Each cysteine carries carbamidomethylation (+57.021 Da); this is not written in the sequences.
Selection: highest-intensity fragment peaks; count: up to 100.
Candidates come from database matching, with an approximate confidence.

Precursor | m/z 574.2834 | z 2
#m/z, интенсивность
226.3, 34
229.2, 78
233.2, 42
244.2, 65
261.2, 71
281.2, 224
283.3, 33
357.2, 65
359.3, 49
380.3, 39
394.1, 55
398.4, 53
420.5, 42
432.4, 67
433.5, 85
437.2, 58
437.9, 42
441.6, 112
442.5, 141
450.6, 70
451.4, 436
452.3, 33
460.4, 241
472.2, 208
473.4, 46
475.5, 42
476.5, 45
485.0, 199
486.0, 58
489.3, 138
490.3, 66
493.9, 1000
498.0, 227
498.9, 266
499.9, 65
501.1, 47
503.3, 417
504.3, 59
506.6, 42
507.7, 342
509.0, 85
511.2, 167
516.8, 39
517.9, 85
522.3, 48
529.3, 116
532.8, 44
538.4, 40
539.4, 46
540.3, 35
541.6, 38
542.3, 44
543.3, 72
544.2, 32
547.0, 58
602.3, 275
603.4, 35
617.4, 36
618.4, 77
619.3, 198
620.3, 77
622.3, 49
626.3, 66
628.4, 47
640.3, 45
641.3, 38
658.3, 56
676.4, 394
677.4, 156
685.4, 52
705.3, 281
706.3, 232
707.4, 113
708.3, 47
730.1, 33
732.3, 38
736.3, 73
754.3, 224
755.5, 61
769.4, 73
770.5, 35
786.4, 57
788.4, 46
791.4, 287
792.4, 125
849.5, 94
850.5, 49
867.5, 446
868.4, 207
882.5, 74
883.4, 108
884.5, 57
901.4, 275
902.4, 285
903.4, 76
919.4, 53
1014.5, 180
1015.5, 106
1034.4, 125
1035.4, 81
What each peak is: b2 229.2, y2 281.2, b3 357.2, y3 394.1, y8-H2O^2 451.4, y8^2 460.4, b4 472.2, b4 13C 473.4, b9^2 507.7, b5-H2O 511.2, y9^2 517.9, y4 522.3, b5 529.3, y5-NH3 602.3, y5-NH3 13C 603.4, y5 619.3, y5 13C 620.3, b6 626.3, y6-H2O 658.3, y6 676.4, y6 13C 677.4, b7-H2O 736.3, b7 754.3, b7 13C 755.5, y7 791.4, y7 13C 792.4, b8-H2O 849.5, b8-H2O 13C 850.5, b8 867.5, b8 13C 868.4, y8-H2O 901.4, y8-NH3 902.4, y8-NH3 13C 903.4, y8 919.4, b9 1014.5, b9 13C 1015.5, y9 1034.4, y9 13C 1035.4
First choice: IDQDGPKLFD (confidence 99%)
Calculated mass: 1146.5557 Da | Cleavages seen: 9 of 9 | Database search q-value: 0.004 | Protein: Polyhydroxyalkanoate granule-associated protein GA2 (PP_5007, Q88D21) | Residues: 36-45 | Specificity: one end was not made by the enzyme | Residues the ladder does not order: none

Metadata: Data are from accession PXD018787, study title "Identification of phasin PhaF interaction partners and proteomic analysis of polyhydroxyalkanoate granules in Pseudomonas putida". The biological material was derived from Pseudomonas putida KT2440. Digestion: trypsin. Instrument = LTQ Orbitrap Velos; fragmentation = CID. Fragments were measured at unit resolution, so match them within 0.5 m/z.